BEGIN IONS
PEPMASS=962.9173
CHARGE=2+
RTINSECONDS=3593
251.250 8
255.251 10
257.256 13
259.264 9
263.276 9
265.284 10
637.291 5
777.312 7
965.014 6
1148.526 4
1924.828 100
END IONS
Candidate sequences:
- [+304.2071]-GC[+57.0215]DPAVEDPC[+57.0215]C[+57.0215]ANR (weak)
Observed mass: 1923.820 Da
Labelled peaks:
* 777.312 = y6
* 637.291 = b3
* 1148.526 = b8
* 1924.828 = p

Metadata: Organism: Cricetulus griseus. Protein digestion was performed with trypsin. Spectrometer: timsTOF Pro.